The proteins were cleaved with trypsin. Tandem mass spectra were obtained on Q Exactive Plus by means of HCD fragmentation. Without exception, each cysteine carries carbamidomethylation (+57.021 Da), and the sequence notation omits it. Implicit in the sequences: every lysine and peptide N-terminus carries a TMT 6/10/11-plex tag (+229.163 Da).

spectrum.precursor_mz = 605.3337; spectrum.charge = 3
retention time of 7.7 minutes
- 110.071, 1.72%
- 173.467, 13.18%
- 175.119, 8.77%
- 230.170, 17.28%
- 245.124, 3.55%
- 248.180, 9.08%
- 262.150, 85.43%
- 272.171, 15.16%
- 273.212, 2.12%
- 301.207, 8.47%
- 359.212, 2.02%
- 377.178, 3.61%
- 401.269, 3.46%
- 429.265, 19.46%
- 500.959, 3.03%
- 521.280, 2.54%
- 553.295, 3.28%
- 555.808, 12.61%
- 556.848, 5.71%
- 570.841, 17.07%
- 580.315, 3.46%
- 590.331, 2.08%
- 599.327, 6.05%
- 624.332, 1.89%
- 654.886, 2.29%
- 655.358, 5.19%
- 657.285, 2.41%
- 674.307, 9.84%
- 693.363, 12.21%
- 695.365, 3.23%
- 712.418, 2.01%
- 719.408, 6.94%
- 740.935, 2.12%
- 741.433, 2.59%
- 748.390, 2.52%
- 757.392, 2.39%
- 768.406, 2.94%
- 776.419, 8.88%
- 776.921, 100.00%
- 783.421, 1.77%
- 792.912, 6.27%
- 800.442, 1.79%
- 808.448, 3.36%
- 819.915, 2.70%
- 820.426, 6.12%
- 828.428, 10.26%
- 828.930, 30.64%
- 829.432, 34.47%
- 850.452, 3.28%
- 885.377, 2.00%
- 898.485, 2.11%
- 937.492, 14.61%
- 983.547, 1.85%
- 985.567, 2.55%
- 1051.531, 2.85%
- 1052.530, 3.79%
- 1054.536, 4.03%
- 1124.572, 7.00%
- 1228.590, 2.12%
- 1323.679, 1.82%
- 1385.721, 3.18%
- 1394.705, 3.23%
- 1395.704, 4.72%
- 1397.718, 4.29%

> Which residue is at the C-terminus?
Arginine, symbol R.

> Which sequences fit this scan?
AQPEQKPAEDSR
Certainty: 99%

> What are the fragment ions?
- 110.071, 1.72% [n/a]
- 173.467, 13.18% [n/a]
- 175.119, 8.77% [y1]
- 230.170, 17.28% [whole tag]
- 245.124, 3.55% [y2-NH3]
- 248.180, 9.08% [n/a]
- 262.150, 85.43% [y2]
- 272.171, 15.16% [n/a]
- 273.212, 2.12% [a1]
- 301.207, 8.47% [b1]
- 359.212, 2.02% [n/a]
- 377.178, 3.61% [y3]
- 401.269, 3.46% [a2]
- 429.265, 19.46% [b2]
- 500.959, 3.03% [n/a]
- 521.280, 2.54% [n/a]
- 553.295, 3.28% [n/a]
- 555.808, 12.61% [n/a]
- 556.848, 5.71% [n/a]
- 570.841, 17.07% [b6^2+]
- 580.315, 3.46% [y8^2+]
- 590.331, 2.08% [n/a]
- 599.327, 6.05% [precursor-H2O^3+]
- 624.332, 1.89% [n/a]
- 654.886, 2.29% [b8^2+]
- 655.358, 5.19% [b4]
- 657.285, 2.41% [y6-NH3]
- 674.307, 9.84% [y6]
- 693.363, 12.21% [y10^2+]
- 695.365, 3.23% [n/a]
- 712.418, 2.01% [int. PEQK]
- 719.408, 6.94% [b9^2+]
- 740.935, 2.12% [n/a]
- 741.433, 2.59% [n/a]
- 748.390, 2.52% [y11-H2O^2+]
- 757.392, 2.39% [y11^2+]
- 768.406, 2.94% [b10-NH3^2+]
- 776.419, 8.88% [n/a]
- 776.921, 100.00% [b10^2+]
- 783.421, 1.77% [b5]
- 792.912, 6.27% [n/a]
- 800.442, 1.79% [n/a]
- 808.448, 3.36% [n/a]
- 819.915, 2.70% [n/a]
- 820.426, 6.12% [n/a]
- 828.428, 10.26% [n/a]
- 828.930, 30.64% [n/a]
- 829.432, 34.47% [n/a]
- 850.452, 3.28% [n/a]
- 885.377, 2.00% [n/a]
- 898.485, 2.11% [n/a]
- 937.492, 14.61% [n/a]
- 983.547, 1.85% [n/a]
- 985.567, 2.55% [n/a]
- 1051.531, 2.85% [n/a]
- 1052.530, 3.79% [n/a]
- 1054.536, 4.03% [n/a]
- 1124.572, 7.00% [n/a]
- 1228.590, 2.12% [n/a]
- 1323.679, 1.82% [n/a]
- 1385.721, 3.18% [y10]
- 1394.705, 3.23% [n/a]
- 1395.704, 4.72% [n/a]
- 1397.718, 4.29% [n/a]